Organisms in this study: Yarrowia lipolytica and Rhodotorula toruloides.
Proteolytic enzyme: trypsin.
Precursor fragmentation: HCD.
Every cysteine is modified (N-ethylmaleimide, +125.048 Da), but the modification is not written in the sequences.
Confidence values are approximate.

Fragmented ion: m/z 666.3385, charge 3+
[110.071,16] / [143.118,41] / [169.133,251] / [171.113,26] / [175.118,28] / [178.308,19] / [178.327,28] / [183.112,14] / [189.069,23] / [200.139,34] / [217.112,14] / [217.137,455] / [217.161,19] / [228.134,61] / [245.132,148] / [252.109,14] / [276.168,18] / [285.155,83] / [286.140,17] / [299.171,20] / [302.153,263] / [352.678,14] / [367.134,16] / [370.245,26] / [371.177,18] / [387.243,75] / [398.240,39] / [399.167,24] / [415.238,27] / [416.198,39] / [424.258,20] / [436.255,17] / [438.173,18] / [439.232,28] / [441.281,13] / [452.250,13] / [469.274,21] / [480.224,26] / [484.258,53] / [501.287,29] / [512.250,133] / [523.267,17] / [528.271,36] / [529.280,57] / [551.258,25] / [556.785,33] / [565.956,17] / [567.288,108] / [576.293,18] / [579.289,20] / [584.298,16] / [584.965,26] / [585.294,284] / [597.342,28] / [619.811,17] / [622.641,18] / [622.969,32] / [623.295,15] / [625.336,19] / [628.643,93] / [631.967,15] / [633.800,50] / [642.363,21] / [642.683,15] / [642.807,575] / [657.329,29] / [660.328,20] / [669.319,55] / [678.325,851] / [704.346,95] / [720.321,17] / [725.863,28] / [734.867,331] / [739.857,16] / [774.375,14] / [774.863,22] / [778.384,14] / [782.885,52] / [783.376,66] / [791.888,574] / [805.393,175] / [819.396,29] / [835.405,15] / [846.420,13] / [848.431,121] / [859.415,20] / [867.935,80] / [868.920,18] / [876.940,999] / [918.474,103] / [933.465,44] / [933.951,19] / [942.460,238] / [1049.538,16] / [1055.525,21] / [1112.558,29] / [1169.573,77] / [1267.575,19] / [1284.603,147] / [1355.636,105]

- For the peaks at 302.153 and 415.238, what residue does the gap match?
  Here the gap is 113.085, a match for leucine or isoleucine (L/I) with its residue mass of 113.084.

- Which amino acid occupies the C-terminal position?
  R = arginine.

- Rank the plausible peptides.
  IMGLNLADGGHLTHGAYTR
Confidence: 99%
Close rivals: none found

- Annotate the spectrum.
  876.940 -> y17^2 | 678.325 -> y13^2 | 642.807 -> y12^2 | 791.888 -> y15^2 | 217.137 -> a2 | 734.867 -> y14^2 | 585.294 -> y11^2 | 302.153 -> b3 | 805.393 -> y7 | 245.132 -> b2 | 1284.603 -> y12 | 512.250 -> b5-17 | 848.431 -> y16^2 | 567.288 -> y5 | 1355.636 -> y13 | 918.474 -> y8 | 704.346 -> y6 | 628.643 -> y18^3 | 285.155 -> int. GLN | 867.935 -> y17-18^2 | 1169.573 -> y11 | 387.243 -> a4 | 783.376 -> y15-17^2 | 228.134 -> int. LN | 529.280 -> b5 | 669.319 -> y13-18^2 | 782.885 -> y15-18^2 | 633.800 -> y12-18^2 | 933.465 -> y18-18^2 | 143.118 -> int. GL-28 | 398.240 -> int. GLNL | 416.198 -> int. MGLN | 528.271 -> y9^2 | 200.139 -> int. LN-28 | 556.785 -> y10^2 | 1112.558 -> y10 | 501.287 -> a5 | 725.863 -> y14-18^2 | 439.232 -> y3 | 175.118 -> y1 | 415.238 -> b4 | 584.965 -> y17^3 | 171.113 -> int. GL | 189.069 -> int. MG | 642.363 -> b6 | 299.171 -> int. NLA | 660.328 -> p-18^3 | 625.336 -> b6-17 | 933.951 -> y18-17^2 | 1267.575 -> y12-17 | 276.168 -> y2 | 576.293 -> y11-18^2 | 565.956 -> y16^3 | 110.071 -> H immonium | 367.134 -> int. DGGH | 252.109 -> int. GGH | 352.678 -> y6^2